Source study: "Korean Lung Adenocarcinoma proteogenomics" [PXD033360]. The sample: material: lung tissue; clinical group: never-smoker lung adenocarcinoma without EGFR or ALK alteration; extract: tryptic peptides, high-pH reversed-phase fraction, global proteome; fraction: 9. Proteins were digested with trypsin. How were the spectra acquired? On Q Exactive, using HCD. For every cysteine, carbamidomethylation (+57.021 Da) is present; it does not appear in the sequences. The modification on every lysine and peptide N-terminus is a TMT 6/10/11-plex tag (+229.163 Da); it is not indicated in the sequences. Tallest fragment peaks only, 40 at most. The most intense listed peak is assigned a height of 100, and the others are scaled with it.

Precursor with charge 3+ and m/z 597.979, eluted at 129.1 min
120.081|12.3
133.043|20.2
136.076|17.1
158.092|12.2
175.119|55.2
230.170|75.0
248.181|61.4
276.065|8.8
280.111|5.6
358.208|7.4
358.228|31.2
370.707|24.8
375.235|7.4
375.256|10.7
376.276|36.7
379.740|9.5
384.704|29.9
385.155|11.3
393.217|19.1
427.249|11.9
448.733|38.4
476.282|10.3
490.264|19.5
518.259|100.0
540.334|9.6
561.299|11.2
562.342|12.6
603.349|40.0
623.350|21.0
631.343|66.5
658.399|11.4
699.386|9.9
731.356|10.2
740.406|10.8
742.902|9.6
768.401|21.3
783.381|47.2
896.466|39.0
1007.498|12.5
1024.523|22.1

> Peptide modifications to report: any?
Negative.

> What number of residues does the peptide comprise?
Residues: 12.

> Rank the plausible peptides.
#1 QCIHQLCFTSLR (0.99)

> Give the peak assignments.
| m/z | ion |
|---|---|
| 175.119 | y1+ |
| 375.235 | y3+ |
| 476.282 | y4+ |
| 623.350 | y5+ |
| 783.381 | y6+ |
| 1024.523 | y8+ |
| 358.228 | b1+ |
| 518.259 | b2+ |
| 631.343 | b3+ |
| 768.401 | b4+ |
| 384.704 | b4++ |
| 896.466 | b5+ |
| 448.733 | b5++ |
| 158.092 | y1-NH3+ |
| 358.208 | y3-NH3+ |
| 1007.498 | y8-NH3+ |
| 490.264 | a2+ |
| 603.349 | a3+ |
| 740.406 | a4+ |
| 120.081 | Imm-F |
| 133.043 | Imm-C(cam) |
| 230.170 | intact tag |

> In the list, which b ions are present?
b1, b2, b3, b4 and b5.

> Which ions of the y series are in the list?
y1, y3, y4, y5, y6 and y8.

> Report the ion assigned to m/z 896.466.
m/z 896.466: b5+, the first 5 residues (QCIHQ), charge 1+.

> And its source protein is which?
Microfibrillar-associated protein 5 (MFAP5, Q13361), residues 103 to 114.